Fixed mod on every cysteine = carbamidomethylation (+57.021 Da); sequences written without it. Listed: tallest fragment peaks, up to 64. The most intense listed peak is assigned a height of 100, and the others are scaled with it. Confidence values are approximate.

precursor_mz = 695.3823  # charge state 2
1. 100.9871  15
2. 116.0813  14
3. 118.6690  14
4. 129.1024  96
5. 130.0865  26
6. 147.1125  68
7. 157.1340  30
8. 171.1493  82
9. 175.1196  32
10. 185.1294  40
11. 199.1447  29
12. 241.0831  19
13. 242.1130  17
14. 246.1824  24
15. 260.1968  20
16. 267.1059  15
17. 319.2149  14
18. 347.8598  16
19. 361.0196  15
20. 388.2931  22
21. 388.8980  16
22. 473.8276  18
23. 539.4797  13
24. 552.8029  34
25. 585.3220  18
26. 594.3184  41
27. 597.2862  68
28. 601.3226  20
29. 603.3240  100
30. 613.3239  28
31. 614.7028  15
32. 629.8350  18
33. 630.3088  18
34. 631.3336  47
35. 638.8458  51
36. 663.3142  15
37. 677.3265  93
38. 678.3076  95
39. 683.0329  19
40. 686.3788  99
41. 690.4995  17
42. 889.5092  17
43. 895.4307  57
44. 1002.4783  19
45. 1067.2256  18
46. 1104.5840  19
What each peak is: 603.3240: y(10)(2+), 686.3788: p-H2O(2+), 129.1024: y(1)-H2O, 147.1125: y(1), 638.8458: y(11)(2+), 594.3184: y(10)-H2O(2+), 185.1294: b(2), 552.8029: y(9)(2+), 157.1340: a(2), 613.3239: b(11)-H2O(2+), 130.0865: y(1)-NH3, 388.2931: y(3), 260.1968: y(2), 1002.4783: b(9), 1104.5840: y(9), 630.3088: b(6), 629.8350: y(11)-H2O(2+), 889.5092: y(7)
Sequence: LATSQEKEDKLK
Confidence: 0.99
PTMs: none
Molecular formula: C59H104N16O22
Calculated mass: 1388.7511 Da
Precursor mass error: -0.8 ppm
Bonds covered: 8 of 11
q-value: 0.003
Protein match: tripeptidyl-peptidase II (AXG93_2415s1050, A0A176VXA7)
Protein positions: 1134-1145
Observed mass: 1388.750 Da
Order taken from the database: S4-Q5, K7-D9

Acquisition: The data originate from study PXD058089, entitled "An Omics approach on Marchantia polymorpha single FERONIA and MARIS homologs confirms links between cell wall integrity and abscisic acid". The biological source of the sample is Marchantia polymorpha. Thalli with rhizoids ground, urea/DTT extraction, chloroform-methanol precipitation, trypsin digest; pooled library SCX StageTip fractionation; EASY-nLC 1200 C18 nanoLC, Q Exactive Plus, data-dependent Top15 HCD. Experimental condition: run type: fraction series; material: thallus with rhizoids; pooled conditions: Tak-1, Tak-2, Mpfer-1, Mpmri-1; extract: strong cation exchange fractionation; fraction: SCX fraction 7. The protease here was trypsin. Fragmentation by HCD; spectra measured on Q Exactive Plus.